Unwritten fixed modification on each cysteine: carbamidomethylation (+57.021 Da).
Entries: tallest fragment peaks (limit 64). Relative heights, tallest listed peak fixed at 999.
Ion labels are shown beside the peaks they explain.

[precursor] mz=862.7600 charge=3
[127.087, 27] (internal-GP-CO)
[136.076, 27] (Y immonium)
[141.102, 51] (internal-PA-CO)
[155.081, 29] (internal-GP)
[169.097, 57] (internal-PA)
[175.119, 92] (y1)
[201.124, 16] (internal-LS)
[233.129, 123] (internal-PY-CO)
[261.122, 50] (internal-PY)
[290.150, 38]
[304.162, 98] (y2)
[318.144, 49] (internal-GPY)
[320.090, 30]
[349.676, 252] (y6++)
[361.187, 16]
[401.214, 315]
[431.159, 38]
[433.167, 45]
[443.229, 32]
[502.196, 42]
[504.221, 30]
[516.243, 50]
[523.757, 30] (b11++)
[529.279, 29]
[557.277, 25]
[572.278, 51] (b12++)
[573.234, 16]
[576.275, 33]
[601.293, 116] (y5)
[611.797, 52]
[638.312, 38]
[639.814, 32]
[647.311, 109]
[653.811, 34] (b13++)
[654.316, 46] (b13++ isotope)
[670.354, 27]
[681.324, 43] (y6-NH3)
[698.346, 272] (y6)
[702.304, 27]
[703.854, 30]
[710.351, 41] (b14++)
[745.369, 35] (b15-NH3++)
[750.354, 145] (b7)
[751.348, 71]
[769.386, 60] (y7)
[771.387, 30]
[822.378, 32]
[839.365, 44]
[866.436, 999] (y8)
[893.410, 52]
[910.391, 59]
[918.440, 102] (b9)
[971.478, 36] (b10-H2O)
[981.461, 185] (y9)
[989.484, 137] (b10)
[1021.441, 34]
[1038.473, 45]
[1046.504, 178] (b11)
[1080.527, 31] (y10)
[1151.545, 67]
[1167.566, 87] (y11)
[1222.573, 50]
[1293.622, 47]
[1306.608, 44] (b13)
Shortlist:
1. LQQHGGEPAAGPYLSVDPAPPAEER (confidence 99%)
Chemical formula: C113H172N32O38; Monoisotopic mass: 2585.2510 Da; Mass error: +2.8 ppm; Matched intensity: 69%; Bond coverage: 15 of 24; Organism: Homo sapiens; Measured neutral mass: 2585.258 Da

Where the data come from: Biological source: Homo sapiens. Which fragmentation method? HCD.